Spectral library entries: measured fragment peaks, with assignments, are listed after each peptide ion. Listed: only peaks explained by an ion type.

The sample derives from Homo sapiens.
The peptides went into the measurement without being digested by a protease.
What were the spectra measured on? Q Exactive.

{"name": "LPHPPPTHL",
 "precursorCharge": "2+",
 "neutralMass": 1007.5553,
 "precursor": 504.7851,
 "moz": [661.367,798.425,564.314,348.203,235.119,780.412,530.272,895.470,467.261,330.192,269.161,740.406,183.149,722.398,211.144,643.358,393.213,207.125,132.102],
 "rel_int": [100,33,29,18,15,9,7,6,6,6,5,5,4,3,3,3,2,1,1],
 "ion": ["y6","y7","y5","b3","int PH","y7-H2O","int PPPTH","y8","y4","b3-H2O","y2","b7","a2","b7-H2O","b2","y6-H2O","int PPPT","int PH-CO","y1"]}
Confidence: near certain

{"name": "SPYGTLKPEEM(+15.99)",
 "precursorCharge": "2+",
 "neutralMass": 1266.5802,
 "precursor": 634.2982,
 "moz": [521.192,920.438,1083.501,136.076,157.097,185.092,1180.554,649.285,762.370,863.416,166.053,1019.500,856.437,1162.547,902.427,1102.546,233.128,1065.492,1116.557,330.145,261.125,348.155,277.085,488.213,295.096,405.178,503.182,631.279,1085.518,457.194,747.406,356.146,619.305,226.154,318.143,506.223,698.375,435.224,973.490,322.140],
 "rel_int": [100,87,64,52,50,46,39,30,27,25,18,17,16,15,14,14,14,13,11,11,10,10,9,8,7,7,7,7,6,6,6,6,6,6,5,5,5,5,5,4],
 "ion": ["y4","y8","y9","immonium Y","a2","b2","y10","y5","y6","y7","y1","y9-CH4SO","y8-CH4SO","y10-H2O","y8-H2O","b10","int PY-CO","y9-H2O","y10-CH4SO","b3-H2O","int PY","b3","y2-H2O","b5-H2O","y2","b4","y4-H2O","y5-H2O","b10-NH3","y4-CH4SO","b7","int PEE","b6","int KP","int PYG","b5","y6-CH4SO","int YGTL","b9","int YGT"]}
Confidence: near certain

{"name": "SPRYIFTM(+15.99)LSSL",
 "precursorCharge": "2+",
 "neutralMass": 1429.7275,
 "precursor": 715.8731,
 "moz": [1012.492,994.478,1097.582,865.453,764.407,1212.609,1125.584,219.134,617.341,120.079,201.124,175.072,589.349,249.092,1148.614,948.490,1061.576,424.229,1194.604,132.102,1184.614,606.808,261.125,563.293,157.061,504.258,306.167,147.077,433.230,136.077],
 "rel_int": [100,39,27,25,24,23,20,19,17,10,10,9,7,6,6,6,6,6,6,5,5,5,4,4,4,4,3,3,3,2],
 "ion": ["b8","b8-H2O","a9","b7","b6","b10","b9","y2","b5","immonium F","y2-H2O","int SS","a5","int TM(+15.99)","b10-CH4SO","b8-CH4SO","b9-CH4SO","b7-H2O 2+","b10-H2O","y1","a10","b10 2+","int M(+15.99)L","b9 2+","int SS-H2O","b4","y3","int SS-CO","b7 2+","immonium Y"]}
Confidence: near certain

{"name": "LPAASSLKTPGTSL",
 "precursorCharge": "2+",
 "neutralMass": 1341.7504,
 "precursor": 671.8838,
 "moz": [1229.668,990.539,474.252,1132.624,183.149,606.337,1061.564,211.144,575.311,132.102,353.218,869.503,282.180],
 "rel_int": [100,45,43,28,18,17,15,13,13,12,12,12,11],
 "ion": ["y13","y10","y5","y12","a2","b13 2+","y11","b2","y6","y1","b4","b9","b3"]}
Confidence: near certain